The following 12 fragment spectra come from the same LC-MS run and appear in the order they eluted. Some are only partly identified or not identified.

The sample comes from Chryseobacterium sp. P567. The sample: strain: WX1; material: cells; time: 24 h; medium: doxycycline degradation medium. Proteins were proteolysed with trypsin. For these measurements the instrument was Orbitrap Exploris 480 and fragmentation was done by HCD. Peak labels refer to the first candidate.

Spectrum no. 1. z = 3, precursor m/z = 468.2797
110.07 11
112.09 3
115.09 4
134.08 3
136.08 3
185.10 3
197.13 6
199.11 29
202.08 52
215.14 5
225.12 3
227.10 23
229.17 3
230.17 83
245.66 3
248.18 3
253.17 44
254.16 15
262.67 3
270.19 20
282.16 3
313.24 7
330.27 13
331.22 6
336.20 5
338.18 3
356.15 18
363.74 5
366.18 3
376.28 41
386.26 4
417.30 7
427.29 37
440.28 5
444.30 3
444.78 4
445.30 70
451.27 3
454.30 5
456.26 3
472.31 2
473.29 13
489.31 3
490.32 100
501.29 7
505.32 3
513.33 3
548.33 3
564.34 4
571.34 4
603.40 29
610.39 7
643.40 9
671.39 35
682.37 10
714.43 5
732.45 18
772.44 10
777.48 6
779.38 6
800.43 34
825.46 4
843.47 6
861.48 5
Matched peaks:
490.32: y2
230.17: cleaved tag
445.30: b2
376.28: y1
427.29: b2-H2O
671.39: b4
800.43: b5
603.40: y3
199.11: int. PE-CO
227.10: int. PE
356.15: int. PEE
732.45: y4
330.27: a1
473.29: y2-NH3
772.44: a5
643.40: a4
417.30: a2
843.47: y5-H2O
714.43: y4-H2O
336.20: b4^2+
861.48: y5
262.67: b3-H2O^2+
245.66: y2^2+
472.31: y2-H2O
Top candidate: K[TMT6plex]SPEEINK[TMT6plex]
Probability: 0.75
Other candidates: [TMT6plex]-KSPEEINK[TMT6plex] (confidence 0.10)
Localization is not certain.

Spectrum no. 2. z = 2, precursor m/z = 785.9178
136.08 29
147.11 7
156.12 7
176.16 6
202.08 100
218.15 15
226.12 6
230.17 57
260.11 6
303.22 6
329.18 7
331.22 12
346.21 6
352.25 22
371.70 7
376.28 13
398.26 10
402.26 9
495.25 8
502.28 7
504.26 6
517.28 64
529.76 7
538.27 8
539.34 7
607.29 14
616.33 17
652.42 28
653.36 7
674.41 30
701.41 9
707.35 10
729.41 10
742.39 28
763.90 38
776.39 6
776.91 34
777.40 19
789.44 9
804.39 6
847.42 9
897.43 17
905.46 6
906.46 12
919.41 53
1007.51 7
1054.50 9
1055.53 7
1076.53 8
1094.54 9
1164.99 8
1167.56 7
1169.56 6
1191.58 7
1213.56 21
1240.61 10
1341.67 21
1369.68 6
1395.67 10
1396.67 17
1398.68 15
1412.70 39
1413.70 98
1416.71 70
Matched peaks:
230.17: cleaved tag
919.41: b6
776.91: parent-H2O^2+
136.08: immonium Y
652.42: y3
777.40: parent-NH3^2+
376.28: y1
331.22: b1
1240.61: y8
789.44: y4
402.26: b2
653.36: b4
539.34: y2
1055.53: y6
1169.56: y7
303.22: a1
Top candidate: [TMT6plex]-TANHEDIYK[TMT6plex] with a sodium ion in place of a proton (+21.982 Da) (unlocalised)
Probability: 0.90
Other candidates: -

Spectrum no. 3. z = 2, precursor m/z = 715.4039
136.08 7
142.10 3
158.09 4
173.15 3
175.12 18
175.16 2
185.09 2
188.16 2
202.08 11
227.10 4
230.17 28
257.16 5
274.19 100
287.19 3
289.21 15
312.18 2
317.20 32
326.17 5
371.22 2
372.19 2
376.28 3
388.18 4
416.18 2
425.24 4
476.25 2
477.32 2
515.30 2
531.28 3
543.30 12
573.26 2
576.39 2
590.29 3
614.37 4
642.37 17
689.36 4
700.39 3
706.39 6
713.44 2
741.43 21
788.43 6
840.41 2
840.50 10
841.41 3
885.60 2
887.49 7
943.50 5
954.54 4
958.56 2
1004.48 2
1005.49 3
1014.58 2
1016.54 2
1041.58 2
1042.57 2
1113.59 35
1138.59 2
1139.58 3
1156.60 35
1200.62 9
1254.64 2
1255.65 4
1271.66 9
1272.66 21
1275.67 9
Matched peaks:
274.19: y2
1156.60: b9
1113.59: y10
317.20: b1
230.17: cleaved tag
741.43: b5
175.12: y1
642.37: b4
289.21: a1
543.30: b3
840.50: b6
887.49: y8
788.43: y7
706.39: parent-H2O^2+
257.16: y2-NH3
326.17: int. PEV
227.10: int. PE
689.36: y6
425.24: int. PEVV
954.54: b7
614.37: a4
158.09: y1-NH3
1139.58: b9-NH3
590.29: y5
515.30: a3
1016.54: y9
713.44: a5
372.19: y3-NH3
1138.59: b9-H2O
573.26: y5-NH3
416.18: int. VNSD
1041.58: b8
476.25: y4
Top candidate: [TMT6plex]-SPEVVVNSDVR
Probability: 0.90
Other candidates: -

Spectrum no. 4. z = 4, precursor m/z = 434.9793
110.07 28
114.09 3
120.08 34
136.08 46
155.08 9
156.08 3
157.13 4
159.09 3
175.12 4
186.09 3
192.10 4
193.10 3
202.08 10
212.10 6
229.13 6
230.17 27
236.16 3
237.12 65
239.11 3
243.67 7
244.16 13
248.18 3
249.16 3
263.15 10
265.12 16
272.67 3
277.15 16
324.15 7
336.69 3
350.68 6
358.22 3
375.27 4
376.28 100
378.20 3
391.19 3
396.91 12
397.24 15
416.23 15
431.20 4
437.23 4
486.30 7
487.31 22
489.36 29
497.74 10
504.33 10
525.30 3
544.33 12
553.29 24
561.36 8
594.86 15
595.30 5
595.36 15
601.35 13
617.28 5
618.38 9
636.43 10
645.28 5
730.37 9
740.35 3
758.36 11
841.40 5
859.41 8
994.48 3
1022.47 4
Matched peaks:
376.28: y1
237.12: a2
136.08: immonium Y
110.07: immonium H
230.17: cleaved tag
487.31: y2-NH3
265.12: b2
244.16: y2-NH3^2+
601.35: y4-NH3
544.33: y3-NH3
504.33: y2
618.38: y4
155.08: int. PG
561.36: y3
859.41: b7
324.15: int. WH
212.10: int. PGG
841.40: b7-H2O
617.28: b11^2+
1022.47: b8
437.23: int. IWH
358.22: y5^2+
239.11: int. HT
272.67: y3-NH3^2+
159.09: immonium W
186.09: int. GQ
378.20: b3
994.48: a8
Top candidate: TYIWHTGYPGGQK[TMT6plex]
Probability: 0.99
Other candidates: -

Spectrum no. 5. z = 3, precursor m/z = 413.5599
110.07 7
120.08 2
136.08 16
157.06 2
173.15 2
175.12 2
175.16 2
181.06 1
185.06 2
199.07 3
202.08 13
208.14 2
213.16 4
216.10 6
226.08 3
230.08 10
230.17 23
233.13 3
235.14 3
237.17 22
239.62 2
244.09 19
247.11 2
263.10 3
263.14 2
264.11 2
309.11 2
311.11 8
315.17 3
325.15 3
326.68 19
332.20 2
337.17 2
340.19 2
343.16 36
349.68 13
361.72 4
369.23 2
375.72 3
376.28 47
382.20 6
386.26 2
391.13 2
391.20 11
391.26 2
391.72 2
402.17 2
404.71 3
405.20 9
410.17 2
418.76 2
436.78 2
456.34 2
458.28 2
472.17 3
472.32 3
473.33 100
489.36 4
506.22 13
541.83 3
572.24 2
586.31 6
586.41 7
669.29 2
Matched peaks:
473.33: y2
376.28: y1
343.16: b3
230.17: cleaved tag
237.17: y2^2+
244.09: b2
136.08: immonium Y
506.22: b4
311.11: int. YM[Oxidation]
586.41: y3
216.10: a2
226.08: b2-H2O
325.15: b3-H2O
315.17: a3
235.14: int. VY-CO
410.17: int. VYM[Oxidation]
263.14: int. VY
Top candidate: NEVYM[Oxidation]LPK[TMT6plex]
Probability: 0.99
Other candidates: -

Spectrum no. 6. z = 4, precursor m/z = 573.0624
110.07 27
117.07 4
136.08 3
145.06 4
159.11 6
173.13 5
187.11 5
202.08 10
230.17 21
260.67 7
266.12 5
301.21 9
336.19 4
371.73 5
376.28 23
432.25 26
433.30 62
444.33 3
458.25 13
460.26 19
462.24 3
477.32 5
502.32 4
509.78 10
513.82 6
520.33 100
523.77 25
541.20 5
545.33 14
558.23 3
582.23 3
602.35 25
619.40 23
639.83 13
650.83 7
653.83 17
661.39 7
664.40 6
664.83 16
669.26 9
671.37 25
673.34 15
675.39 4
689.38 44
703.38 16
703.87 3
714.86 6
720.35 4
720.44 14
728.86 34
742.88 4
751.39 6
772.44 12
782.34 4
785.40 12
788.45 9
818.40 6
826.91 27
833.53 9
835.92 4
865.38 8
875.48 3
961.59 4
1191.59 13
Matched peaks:
520.33: y3
433.30: y2
689.38: b5
728.86: b12^2+
826.91: b14-H2O^2+
110.07: immonium H
432.25: b2
602.35: b4
671.37: b5-H2O
619.40: y4
376.28: y1
230.17: cleaved tag
664.83: b11^2+
545.33: b3
720.44: y5
1191.59: b10
785.40: b13^2+
301.21: b1
833.53: y6
788.45: b6
661.39: a5
260.67: y3^2+
751.39: y12^2+
159.11: int. SV-CO
187.11: int. SV
266.12: int. HQ
145.06: int. GS
961.59: y7
742.88: y12-NH3^2+
502.32: y3-H2O
835.92: b14^2+
117.07: int. GS-CO
875.48: b7
Top candidate: [TMT6plex]-AMIGSVSNSDHQLTVSGK[TMT6plex]
Probability: 0.99
Other candidates: -

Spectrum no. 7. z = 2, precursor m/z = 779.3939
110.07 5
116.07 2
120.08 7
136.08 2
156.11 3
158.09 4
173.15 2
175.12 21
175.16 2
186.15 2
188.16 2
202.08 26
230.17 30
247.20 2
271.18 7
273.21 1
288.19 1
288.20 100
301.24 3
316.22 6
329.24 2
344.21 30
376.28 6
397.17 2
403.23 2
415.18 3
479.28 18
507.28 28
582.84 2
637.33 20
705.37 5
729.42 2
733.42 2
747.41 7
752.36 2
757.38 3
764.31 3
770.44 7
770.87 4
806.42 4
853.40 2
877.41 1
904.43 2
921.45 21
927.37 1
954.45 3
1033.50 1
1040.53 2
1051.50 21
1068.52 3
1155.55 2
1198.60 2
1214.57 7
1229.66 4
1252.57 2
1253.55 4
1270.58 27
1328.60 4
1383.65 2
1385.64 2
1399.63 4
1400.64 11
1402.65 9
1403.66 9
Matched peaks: -
Top candidate: not identified

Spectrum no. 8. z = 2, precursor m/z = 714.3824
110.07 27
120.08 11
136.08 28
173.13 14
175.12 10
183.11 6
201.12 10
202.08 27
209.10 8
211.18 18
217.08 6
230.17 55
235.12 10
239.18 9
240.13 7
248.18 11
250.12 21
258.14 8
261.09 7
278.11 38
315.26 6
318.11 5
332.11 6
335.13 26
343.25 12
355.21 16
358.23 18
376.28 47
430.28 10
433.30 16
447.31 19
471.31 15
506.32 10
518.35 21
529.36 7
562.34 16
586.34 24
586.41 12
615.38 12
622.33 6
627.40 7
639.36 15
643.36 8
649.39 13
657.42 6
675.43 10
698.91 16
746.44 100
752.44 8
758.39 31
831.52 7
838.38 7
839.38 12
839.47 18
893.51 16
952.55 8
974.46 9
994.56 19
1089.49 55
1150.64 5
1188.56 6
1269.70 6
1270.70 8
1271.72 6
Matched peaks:
746.44: y5
230.17: cleaved tag
376.28: y1
278.11: b2
136.08: immonium Y
335.13: b3
518.35: y3
250.12: a2
994.56: y7
447.31: y2
893.51: y6
649.39: y4
120.08: immonium F
430.28: y2-NH3
258.14: int. GVT
261.09: b2-NH3
240.13: int. GVT-H2O
1150.64: y9
318.11: b3-NH3
Top candidate: NYGVTFPMAAK[TMT6plex]
Probability: 0.99
Other candidates: -

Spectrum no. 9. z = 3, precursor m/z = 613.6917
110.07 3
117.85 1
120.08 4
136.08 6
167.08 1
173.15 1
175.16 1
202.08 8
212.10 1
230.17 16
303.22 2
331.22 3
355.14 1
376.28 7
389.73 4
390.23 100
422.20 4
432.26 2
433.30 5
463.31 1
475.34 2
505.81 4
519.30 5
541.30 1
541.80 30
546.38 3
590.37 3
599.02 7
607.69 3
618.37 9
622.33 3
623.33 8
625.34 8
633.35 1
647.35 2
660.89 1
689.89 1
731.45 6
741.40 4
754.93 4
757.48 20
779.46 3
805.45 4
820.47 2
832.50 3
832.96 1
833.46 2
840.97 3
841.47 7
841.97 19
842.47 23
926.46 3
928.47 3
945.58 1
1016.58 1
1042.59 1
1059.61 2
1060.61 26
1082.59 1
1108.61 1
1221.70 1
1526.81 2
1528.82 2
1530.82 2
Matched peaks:
757.48: y5
230.17: cleaved tag
618.37: b4
376.28: y1
731.45: b5
519.30: b3
433.30: y2
754.93: y12^2+
832.50: b6
607.69: parent-H2O^3+
331.22: b1
546.38: y3
590.37: a4
303.22: a1
432.26: b2
1082.59: b8
1221.70: y9
660.89: y10^2+
1108.61: y8
945.58: b7
Top candidate: [TMT6plex]-TTSVITLDPNIGK[TMT6plex] with a sodium ion in place of a proton (+21.982 Da); the site is not settled
Probability: 0.90
Other candidates: -

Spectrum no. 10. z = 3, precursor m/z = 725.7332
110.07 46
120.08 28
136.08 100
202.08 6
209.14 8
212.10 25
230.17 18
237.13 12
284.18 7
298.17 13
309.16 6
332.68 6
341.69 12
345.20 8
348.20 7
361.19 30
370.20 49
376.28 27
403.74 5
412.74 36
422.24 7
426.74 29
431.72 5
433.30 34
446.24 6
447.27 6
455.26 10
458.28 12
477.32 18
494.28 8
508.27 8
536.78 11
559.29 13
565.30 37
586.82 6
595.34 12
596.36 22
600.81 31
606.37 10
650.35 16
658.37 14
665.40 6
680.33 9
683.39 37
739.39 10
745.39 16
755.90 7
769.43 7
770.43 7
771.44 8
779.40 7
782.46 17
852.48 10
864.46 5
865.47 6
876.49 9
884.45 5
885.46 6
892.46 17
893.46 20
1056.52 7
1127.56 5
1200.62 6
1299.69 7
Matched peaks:
136.08: immonium Y
370.20: b5^2+
110.07: immonium H
565.30: b9^2+
600.81: b10^2+
361.19: b5-H2O^2+
426.74: b6^2+
212.10: int. PN
230.17: cleaved tag
650.35: b11^2+
658.37: int. PNPIHV
298.17: b3^2+
237.13: int. HV
341.69: b4^2+
458.28: b2
595.34: b3
536.78: b8^2+
852.48: b6
455.26: y4
739.39: b5
876.49: y8
209.14: int. HV-CO
508.27: b7^2+
345.20: b1
755.90: b13^2+
422.24: int. PNPI
1299.69: b11
348.20: int. PIH
665.40: y6
1200.62: b10
309.16: int. PNP
332.68: b4-H2O^2+
447.27: int. PIHV
Top candidate: [TMT6plex]-DLHSGLYGGAVPNPIHVLS
Probability: 0.99
Other candidates: -

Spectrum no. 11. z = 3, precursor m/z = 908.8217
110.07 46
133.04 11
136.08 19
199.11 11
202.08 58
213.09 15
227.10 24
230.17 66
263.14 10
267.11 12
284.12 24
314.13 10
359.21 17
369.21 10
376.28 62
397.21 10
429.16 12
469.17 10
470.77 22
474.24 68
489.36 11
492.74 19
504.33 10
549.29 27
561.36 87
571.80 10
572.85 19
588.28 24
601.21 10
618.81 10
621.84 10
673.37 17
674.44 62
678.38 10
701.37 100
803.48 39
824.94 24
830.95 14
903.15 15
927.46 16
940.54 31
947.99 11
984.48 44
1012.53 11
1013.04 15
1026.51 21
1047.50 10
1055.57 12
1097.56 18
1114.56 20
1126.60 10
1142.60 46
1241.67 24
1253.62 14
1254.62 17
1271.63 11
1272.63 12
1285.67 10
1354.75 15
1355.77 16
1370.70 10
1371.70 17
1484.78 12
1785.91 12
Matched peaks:
701.37: b4
561.36: y3
474.24: b2
230.17: cleaved tag
674.44: y4
376.28: y1
110.07: immonium H
1142.60: y8
984.48: b7
803.48: y5
940.54: y6
284.12: int. PEG
227.10: int. PE
1241.67: y9
588.28: b3
470.77: y6^2+
1097.56: b8
359.21: b1
1254.62: b10-H2O M+1
673.37: a4
1355.77: y10 M+1
927.46: b6
903.15: parent-NH3^3+
1354.75: y10
1253.62: b10-H2O
1272.63: b10 M+1
1055.57: y7
267.11: int. HE
199.11: int. PE-CO
1271.63: b10
504.33: y2
469.17: int. SDHE
571.80: y8^2+
1370.70: b11
397.21: int. LPEG
Top candidate: [TMT6plex]-EN[Deamidated]NLPEGISSVLVSDHEIGQK[TMT6plex]
Probability: 0.95
Other candidates: -

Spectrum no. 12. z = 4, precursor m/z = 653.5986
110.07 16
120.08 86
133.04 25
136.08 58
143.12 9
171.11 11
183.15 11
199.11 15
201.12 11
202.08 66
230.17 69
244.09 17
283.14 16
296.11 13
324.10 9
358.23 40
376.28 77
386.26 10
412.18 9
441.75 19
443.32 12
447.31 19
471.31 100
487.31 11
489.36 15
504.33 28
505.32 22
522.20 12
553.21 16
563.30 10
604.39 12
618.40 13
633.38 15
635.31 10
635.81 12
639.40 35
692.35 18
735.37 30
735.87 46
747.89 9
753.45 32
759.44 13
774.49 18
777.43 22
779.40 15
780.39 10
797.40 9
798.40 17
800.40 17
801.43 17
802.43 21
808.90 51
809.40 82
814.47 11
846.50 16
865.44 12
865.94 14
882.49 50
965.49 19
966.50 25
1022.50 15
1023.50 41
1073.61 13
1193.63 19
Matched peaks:
471.31: b2
120.08: immonium F
809.40: y11^2+ M+1
376.28: y1
230.17: cleaved tag
808.90: y11^2+
882.49: b6
735.87: y10^2+ M+1
358.23: b1
639.40: b4
753.45: b5
735.37: y10^2+
504.33: y2
283.14: int. PAN
1022.50: y15^2+
633.38: y3
865.94: y12^2+ M+1
865.44: y12^2+
443.32: a2
487.31: y2-NH3
635.31: y8^2+
412.18: int. PANE
Top candidate: [TMT6plex]-QIPANEIFSIEELNEEQK[TMT6plex] plus a sodium ion in place of a proton (+21.982 Da), site not determined
Probability: 0.90
Other candidates: -